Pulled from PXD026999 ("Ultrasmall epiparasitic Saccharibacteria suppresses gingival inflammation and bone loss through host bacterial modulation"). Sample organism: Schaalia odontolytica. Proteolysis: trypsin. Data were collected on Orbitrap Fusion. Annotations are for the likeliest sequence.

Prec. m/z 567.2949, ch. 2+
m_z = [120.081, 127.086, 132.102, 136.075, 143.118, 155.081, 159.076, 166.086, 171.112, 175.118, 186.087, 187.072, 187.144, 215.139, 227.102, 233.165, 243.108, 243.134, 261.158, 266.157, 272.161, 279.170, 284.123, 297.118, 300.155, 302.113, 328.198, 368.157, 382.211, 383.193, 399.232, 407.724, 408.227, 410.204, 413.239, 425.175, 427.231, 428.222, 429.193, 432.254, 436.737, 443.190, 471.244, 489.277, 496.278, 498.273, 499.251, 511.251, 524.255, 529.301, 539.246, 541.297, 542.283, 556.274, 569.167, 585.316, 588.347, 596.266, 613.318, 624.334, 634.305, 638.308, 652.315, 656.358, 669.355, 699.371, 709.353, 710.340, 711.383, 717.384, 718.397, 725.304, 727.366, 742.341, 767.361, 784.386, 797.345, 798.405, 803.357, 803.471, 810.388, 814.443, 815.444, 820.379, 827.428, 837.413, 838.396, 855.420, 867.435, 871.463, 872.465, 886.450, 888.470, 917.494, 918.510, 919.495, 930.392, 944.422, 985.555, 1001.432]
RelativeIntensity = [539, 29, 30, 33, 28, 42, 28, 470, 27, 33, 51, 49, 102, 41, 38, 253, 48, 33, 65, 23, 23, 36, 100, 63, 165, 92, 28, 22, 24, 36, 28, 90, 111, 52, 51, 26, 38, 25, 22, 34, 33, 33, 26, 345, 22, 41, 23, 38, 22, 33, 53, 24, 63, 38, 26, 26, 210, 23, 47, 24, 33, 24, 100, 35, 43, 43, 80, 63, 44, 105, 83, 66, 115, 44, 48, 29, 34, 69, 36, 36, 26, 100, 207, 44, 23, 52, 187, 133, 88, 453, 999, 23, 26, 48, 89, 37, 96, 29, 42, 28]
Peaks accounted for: y1 +F = 166.086; y2 +I = 279.170; b2 +AD = 187.072; b3 +L = 300.155; b4 +L = 413.239; b5 +E = 542.283; b6 +A = 613.318; b7 +N = 727.366; b8 +A = 798.405; b9 +G = 855.420; y2-H2O = 261.158; b7-H2O = 709.353; b7-NH3 = 710.340; b9-H2O = 837.413; b9-NH3 = 838.396; a2 = 159.076; a3 = 272.161; a7 = 699.371; a9 = 827.428; internal-NAG = 243.108; internal-DLLE = 471.244; imm F = 120.081
Interpretation: ADLLEANAGIF
Est. probability: 99%
Molecular formula: C51H80N12O17 | Precursor mass error: -1.1 ppm | Bonds covered: 9 of 10 | Termini: one end was not made by the enzyme